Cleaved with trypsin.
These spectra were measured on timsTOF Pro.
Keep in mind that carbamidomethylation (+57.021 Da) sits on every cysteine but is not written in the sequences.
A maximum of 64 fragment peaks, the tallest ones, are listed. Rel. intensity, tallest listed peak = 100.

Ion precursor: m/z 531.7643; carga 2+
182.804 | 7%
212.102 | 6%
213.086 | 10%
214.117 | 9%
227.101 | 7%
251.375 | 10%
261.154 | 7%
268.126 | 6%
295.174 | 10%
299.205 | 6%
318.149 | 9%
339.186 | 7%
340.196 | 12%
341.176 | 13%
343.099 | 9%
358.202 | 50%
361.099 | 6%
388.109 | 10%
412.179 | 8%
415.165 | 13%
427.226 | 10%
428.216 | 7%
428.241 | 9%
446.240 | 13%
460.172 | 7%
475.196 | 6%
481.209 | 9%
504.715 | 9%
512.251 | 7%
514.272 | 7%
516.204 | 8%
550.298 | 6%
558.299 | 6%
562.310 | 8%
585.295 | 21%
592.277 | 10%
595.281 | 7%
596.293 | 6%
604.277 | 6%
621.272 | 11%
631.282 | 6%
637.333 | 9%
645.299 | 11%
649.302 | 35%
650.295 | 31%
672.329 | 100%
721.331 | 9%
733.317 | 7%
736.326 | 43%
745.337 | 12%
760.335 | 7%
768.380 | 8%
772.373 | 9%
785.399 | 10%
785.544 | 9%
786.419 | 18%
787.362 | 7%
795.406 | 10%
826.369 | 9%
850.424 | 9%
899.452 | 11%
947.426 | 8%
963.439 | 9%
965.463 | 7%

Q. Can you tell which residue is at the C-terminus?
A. K = lysine.

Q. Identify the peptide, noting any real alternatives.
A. VNLSGM[Oxidation]SPNK - 99%

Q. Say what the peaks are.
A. 214.12 -> b2, 261.15 -> y2, 299.21 -> a3, 340.20 -> y3-H2O, 341.18 -> y3-NH3, 358.20 -> y3, 427.23 -> y4-H2O, 428.22 -> y4-NH3, 585.30 -> y6-CH4SO, 592.28 -> y5, 631.28 -> y6-H2O, 649.30 -> y6, 672.33 -> y7-CH4SO, 736.33 -> y7, 899.45 -> y9-CH4SO, 963.44 -> y9

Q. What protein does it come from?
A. Leukocyte elastase inhibitor (LOC113059457, A0A6P6LGQ9, Carassius auratus), residues 337 to 346; the same sequence is also encoded elsewhere (other genes: 1).

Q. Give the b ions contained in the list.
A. b2.

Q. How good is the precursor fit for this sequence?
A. Since the calculated m/z is 531.7660, the error works out to -3.3 ppm.